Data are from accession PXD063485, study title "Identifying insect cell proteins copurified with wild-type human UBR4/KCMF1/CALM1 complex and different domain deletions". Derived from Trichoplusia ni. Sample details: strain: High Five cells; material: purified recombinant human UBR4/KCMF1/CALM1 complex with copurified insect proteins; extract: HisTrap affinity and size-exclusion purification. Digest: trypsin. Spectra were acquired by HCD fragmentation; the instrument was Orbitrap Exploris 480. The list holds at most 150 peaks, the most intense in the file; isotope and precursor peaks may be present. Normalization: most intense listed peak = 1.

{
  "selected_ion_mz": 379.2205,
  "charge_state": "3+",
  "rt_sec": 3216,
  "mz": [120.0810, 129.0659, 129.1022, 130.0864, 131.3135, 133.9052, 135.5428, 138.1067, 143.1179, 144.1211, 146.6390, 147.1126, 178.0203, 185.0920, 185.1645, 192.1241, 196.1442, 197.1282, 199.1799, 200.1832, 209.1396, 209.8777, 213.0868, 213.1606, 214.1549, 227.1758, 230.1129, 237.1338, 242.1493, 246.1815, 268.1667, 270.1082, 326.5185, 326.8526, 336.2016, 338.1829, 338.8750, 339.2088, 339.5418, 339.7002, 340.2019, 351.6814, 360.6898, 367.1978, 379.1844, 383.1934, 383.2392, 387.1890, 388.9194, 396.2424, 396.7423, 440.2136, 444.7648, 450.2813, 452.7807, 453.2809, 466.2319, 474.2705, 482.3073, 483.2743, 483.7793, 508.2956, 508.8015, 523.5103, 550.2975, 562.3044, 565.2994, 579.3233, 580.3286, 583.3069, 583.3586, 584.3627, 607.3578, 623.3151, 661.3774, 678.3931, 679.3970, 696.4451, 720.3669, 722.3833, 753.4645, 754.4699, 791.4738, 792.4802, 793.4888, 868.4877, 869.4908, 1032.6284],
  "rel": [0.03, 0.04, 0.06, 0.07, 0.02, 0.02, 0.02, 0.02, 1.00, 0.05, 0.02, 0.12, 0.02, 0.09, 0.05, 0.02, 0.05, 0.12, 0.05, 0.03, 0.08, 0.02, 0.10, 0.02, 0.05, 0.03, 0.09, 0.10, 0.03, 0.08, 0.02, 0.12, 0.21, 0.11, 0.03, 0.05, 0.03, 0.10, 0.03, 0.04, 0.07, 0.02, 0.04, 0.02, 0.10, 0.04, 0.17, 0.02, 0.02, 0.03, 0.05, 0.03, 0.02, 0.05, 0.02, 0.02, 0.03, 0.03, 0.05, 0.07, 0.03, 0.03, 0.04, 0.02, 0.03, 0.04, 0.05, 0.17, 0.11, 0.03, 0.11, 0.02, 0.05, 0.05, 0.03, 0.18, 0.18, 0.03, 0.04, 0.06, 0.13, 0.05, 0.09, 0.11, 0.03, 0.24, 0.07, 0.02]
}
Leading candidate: [Carbamidomethyl]-IPDGLTVHVK
Confidence: highly likely, 90%
PTMs: carbamidomethylation on the N-terminus
Elemental formula: C51H86N14O15
Theoretical neutral mass: 1134.6397 Da
Error: -0.0 ppm
Explained intensity: 44%
Bond coverage: 9 of 9
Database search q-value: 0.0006
Protein's organism: Trichoplusia ni
Stretches of unproven order: none
Annotation:
m/z 143.12: a1
m/z 868.49: y8
m/z 383.24: y3
m/z 753.46: y7
m/z 270.11: internal PDG
m/z 147.11: y1
m/z 583.36: y5
m/z 246.18: y2
m/z 869.49: y8 M+1
m/z 483.27: y9 2+
m/z 130.09: y1-NH3
m/z 129.10: y1-H2O
m/z 338.18: internal TVH
m/z 482.31: y4
m/z 754.47: y7 M+1
m/z 144.12: a1 M+1
m/z 383.19: b3
m/z 440.21: b4
m/z 336.20: internal VHV
m/z 696.45: y6
m/z 483.78: y9 2+ M+1
m/z 474.27: y9-H2O 2+
m/z 583.31: internal PDGLTV
m/z 268.17: b2
m/z 387.19: internal DGLT
m/z 192.12: y3 2+
m/z 584.36: y5 M+1